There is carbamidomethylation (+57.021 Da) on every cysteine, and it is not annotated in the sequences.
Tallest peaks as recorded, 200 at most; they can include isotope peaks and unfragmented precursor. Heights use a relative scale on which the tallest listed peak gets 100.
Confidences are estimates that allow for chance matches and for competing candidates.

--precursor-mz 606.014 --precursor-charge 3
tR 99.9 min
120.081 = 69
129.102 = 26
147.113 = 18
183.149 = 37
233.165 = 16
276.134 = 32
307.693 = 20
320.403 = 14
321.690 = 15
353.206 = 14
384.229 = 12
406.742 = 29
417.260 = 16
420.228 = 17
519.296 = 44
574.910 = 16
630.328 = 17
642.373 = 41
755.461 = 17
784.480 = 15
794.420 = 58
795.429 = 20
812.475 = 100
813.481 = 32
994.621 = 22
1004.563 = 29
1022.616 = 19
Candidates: {"FLRPQLGPIFQVCIK": "99%"}
Elemental formula: C86H138N22O19S
Monoisotopic mass: 1815.0229 Da
Matched intensity: 85%
Bonds covered: 8 of 14
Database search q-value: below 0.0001
Protein match: LOW QUALITY PROTEIN: importin-5-like (LOC113492859, A0A7E5VDK5)
Observed mass: 1815.020 Da
Order taken from the database: F1-R3, P4-Q5, P8-I9, F10-Q11, C13-I14
Ions assigned: 812.475 (b7); 120.081 (imm(F)); 794.420 (y6); 519.296 (y4); 642.373 (b5); 813.481 (b7 isotope); 276.134 (internal FQ); 1004.563 (y8); 406.742 (b7 2+); 129.102 (y1-H2O); 994.621 (a9); 795.429 (y6 isotope); 1022.616 (b9); 147.113 (y1); 630.328 (y5-NH3); 755.461 (b6); 420.228 (y3); 417.260 (b3); 233.165 (a2); 784.480 (a7); 321.690 (b5 2+)

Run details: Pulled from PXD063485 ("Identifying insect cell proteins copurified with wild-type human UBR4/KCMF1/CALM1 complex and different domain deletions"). This one is from Trichoplusia ni. The sample: strain: High Five cells; material: purified recombinant human UBR4/KCMF1/CALM1 complex with copurified insect proteins; extract: HisTrap affinity and size-exclusion purification. The protease here was trypsin. MS2 spectra: HCD, acquired on Orbitrap Exploris 480.